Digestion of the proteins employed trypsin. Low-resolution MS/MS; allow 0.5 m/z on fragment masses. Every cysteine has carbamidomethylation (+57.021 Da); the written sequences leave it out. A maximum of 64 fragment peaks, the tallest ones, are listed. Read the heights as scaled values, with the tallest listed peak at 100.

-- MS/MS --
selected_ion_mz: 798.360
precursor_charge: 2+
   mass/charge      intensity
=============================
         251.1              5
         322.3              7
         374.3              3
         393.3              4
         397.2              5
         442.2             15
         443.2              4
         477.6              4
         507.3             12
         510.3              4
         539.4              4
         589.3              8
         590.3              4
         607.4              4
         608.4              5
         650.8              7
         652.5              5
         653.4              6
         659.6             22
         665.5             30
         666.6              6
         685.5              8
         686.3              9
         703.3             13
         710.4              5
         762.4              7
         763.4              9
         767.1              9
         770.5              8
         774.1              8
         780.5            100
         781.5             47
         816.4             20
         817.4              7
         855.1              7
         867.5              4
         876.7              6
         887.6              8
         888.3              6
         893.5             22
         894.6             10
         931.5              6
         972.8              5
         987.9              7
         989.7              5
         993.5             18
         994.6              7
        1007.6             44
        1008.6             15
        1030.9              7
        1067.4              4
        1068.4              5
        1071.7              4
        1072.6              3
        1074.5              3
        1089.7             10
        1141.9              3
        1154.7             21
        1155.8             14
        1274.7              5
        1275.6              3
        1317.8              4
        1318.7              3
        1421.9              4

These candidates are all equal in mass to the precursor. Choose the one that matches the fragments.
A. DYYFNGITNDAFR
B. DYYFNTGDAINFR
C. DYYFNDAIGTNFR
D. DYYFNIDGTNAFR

The answer is D.

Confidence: 0.99
Peak annotations: 322.3 (y2) | 393.3 (y3) | 442.2 (b3) | 443.2 (b3 13C) | 507.3 (y4) | 589.3 (b4) | 608.4 (y5) | 659.6 (y11^2) | 665.5 (y6) | 666.6 (y6 13C) | 685.5 (b5-H2O) | 686.3 (b5-NH3) | 703.3 (b5) | 762.4 (y7-H2O) | 763.4 (y7-NH3) | 780.5 (y7) | 781.5 (y7 13C) | 816.4 (b6) | 817.4 (b6 13C) | 893.5 (y8) | 894.6 (y8 13C) | 931.5 (b7) | 989.7 (y9-H2O) | 1007.6 (y9) | 1008.6 (y9 13C) | 1154.7 (y10) | 1155.8 (y10 13C) | 1274.7 (b11) | 1275.6 (b11 13C) | 1317.8 (y11) | 1318.7 (y11 13C)